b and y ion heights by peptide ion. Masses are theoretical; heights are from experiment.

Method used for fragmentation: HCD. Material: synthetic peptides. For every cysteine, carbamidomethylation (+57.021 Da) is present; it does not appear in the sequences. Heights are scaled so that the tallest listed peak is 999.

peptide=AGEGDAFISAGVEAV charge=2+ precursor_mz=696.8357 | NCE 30
118.086 659 y1
129.066 80 b2
189.123 999 y2
258.108 180 b3
315.130 70 b4
318.166 240 y3
430.157 240 b5
501.194 150 b6
545.293 90 y6
632.325 220 y7
648.262 390 b7
761.346 420 b8
848.378 140 b9
919.416 110 b10
976.437 539 b11
1075.505 250 b12
1204.548 190 b13

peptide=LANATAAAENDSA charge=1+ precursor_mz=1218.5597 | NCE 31
185.128 602 b2
370.208 951 b4
542.293 967 b6
613.330 999 b7
677.274 491 y7
684.367 729 b8
813.410 396 b9

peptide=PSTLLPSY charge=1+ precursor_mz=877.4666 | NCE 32
185.092 170 b2
269.113 70 y2
286.140 470 b3
366.166 420 y3
399.224 999 b4
479.250 110 y4
512.308 230 b5
609.361 50 b6

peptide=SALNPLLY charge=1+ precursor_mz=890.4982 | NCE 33
159.076 140 b2
182.081 20 y1
272.160 300 b3
295.165 430 y2
386.203 420 b4
408.249 50 y3
483.256 350 b5
505.302 999 y4
596.340 430 b6
619.345 30 y5
709.424 220 b7

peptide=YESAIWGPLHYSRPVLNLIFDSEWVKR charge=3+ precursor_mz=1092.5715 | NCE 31
175.119 216 y1
293.113 270 b2
380.145 162 b3
451.182 324 b4
564.266 162 b5
588.362 81 y4
750.346 81 b6
804.436 351 y6
807.367 81 b7
919.463 81 y7
935.486 54 b16^2+
936.528 54 y15^2+
980.044 135 y16^2+
992.507 54 b17^2+
1049.049 81 b18^2+
1061.576 216 y17^2+
1066.532 189 y8
1105.591 81 b19^2+
1130.105 162 y18^2+
1179.616 108 y9
1235.174 432 y20^2+
1236.639 108 b21^2+
1263.684 999 y21^2+
1292.700 54 y10
1356.724 783 y22^2+
1413.266 108 y23^2+
1492.301 108 y25^2+

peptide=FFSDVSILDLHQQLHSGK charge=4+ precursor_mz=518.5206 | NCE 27
204.134 30 y2
291.166 100 y3
295.144 190 b2
349.861 40 y9^3+
382.176 30 b3
425.898 100 y11^3+
428.225 60 y4
463.593 30 y12^3+
467.746 120 y8^2+
492.604 20 y13^3+
497.203 100 b4
524.288 220 y9^2+
525.626 30 y14^3+
541.309 20 y5
581.802 390 y10^2+
592.979 20 y16^3+
596.271 60 b5
638.344 999 y11^2+
642.002 20 y17^3+
642.323 20 b17^3+
669.368 40 y6
683.304 70 b6
694.886 390 y12^2+
738.402 999 y13^2+
787.936 280 y14^2+
796.388 10 b7
797.426 70 y7
845.450 120 y15^2+
888.966 50 y16^2+
934.485 40 y8
1162.596 20 y10